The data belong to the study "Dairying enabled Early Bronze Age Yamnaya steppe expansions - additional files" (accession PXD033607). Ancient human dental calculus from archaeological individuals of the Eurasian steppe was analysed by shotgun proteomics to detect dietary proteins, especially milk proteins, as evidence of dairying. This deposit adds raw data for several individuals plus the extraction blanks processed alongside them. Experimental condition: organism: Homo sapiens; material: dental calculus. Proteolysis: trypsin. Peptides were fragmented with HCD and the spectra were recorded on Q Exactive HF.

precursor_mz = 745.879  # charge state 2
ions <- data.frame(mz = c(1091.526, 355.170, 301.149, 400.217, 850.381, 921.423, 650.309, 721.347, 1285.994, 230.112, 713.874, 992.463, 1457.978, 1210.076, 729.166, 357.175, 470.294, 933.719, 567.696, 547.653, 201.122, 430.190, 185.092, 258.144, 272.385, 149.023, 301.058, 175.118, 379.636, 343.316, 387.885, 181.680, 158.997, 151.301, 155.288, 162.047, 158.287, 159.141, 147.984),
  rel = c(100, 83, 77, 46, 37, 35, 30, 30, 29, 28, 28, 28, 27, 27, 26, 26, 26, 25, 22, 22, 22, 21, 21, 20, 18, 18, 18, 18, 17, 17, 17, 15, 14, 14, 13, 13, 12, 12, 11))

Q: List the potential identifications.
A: {"SAAAVVAAEAGTESTR": "near certain, 99%"}

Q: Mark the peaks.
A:
175.12	y1
230.11	b3
301.15	b4
400.22	b5
650.31	y6
721.35	y7
850.38	y8
921.42	y9
992.46	y10
1091.53	y11

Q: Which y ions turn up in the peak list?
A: y1, y6, y7, y8, y9, y10 and y11.